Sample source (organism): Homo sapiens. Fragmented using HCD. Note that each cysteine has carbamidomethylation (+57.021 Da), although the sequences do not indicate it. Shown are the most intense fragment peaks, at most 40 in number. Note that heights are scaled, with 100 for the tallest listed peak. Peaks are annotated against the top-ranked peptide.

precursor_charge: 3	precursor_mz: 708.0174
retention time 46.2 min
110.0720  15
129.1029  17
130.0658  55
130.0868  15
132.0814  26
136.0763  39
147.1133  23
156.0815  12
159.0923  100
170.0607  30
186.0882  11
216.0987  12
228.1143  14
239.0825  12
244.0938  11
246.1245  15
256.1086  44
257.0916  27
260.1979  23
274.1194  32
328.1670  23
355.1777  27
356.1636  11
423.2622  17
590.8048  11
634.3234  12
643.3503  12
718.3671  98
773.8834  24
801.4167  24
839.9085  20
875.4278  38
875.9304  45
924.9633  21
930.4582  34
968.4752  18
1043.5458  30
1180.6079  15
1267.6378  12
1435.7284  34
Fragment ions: 147.1133 (y1) | 260.1979 (y2) | 423.2622 (y3) | 643.3503 (y5) | 801.4167 (y7) | 930.4582 (y8) | 1043.5458 (y9) | 1180.6079 (y10) | 590.8048 (y10²⁺) | 1267.6378 (y11) | 634.3234 (y11²⁺) | 1435.7284 (y13) | 718.3671 (y13²⁺) | 839.9085 (y15²⁺) | 875.4278 (y16²⁺) | 924.9633 (y17²⁺) | 968.4752 (y18²⁺) | 274.1194 (b2) | 129.1029 (y1-H2O) | 130.0868 (y1-NH3) | 773.8834 (y14-H2O²⁺) | 256.1086 (b2-H2O) | 355.1777 (b3-H2O) | 246.1245 (a2) | 186.0882 (internal AN) | 216.0987 (internal SAG) | 244.0938 (internal NE) | 110.0720 (imm H) | 136.0763 (imm Y) | 159.0923 (imm W) | 875.9304 (y16²⁺ isotope)
Candidate: WSVANEPASHLESAGYYLK, high
Modifications: none; Molecular formula: C97H140N24O30; Theoretical neutral mass: 2121.0167 Da; Mass error: +6.4 ppm; Bond coverage: 14 of 18; Organism: Homo sapiens; Residues whose order the peaks leave open: N5-E6, P7-A8, S13-A14, G15-Y16